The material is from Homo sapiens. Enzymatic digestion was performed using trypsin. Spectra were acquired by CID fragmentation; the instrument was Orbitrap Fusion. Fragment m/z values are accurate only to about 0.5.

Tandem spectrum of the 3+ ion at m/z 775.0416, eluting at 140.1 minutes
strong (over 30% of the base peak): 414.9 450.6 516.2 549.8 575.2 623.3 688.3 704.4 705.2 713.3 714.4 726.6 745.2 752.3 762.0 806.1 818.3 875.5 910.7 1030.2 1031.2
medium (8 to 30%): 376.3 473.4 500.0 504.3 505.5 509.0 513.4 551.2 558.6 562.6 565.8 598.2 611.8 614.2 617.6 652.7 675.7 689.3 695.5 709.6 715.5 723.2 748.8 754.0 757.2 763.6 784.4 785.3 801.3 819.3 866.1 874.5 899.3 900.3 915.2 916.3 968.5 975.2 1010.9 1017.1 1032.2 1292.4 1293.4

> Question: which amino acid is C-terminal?
Residue: arginine (R).

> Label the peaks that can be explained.
504.3 = y4, 575.2 = y5, 617.6 = b9²⁺, 652.7 = b10²⁺, 688.3 = y6, 689.3 = y6 13C, 726.6 = b11²⁺, 762.0 = b12²⁺, 784.4 = y7-NH3, 785.3 = y7-NH3 13C, 801.3 = y7, 818.3 = b13²⁺, 866.1 = b14-H2O²⁺, 910.7 = b15²⁺, 975.2 = b16²⁺, 1010.9 = b17²⁺

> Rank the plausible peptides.
#1 (ac)-MDNSGK(tmt)EAEAM(ox)ALLAEAER, fairly confident
#2 (ac)-M(ox)DNSGK(tmt)EAEAMALLAEAER, doubtful
Localization is not certain.

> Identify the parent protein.
Alpha-soluble NSF attachment protein (NAPA, P54920), residues 1 to 19.

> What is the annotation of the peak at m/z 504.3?
m/z 504.3: y4, the last 4 residues (EAER), charge 1+.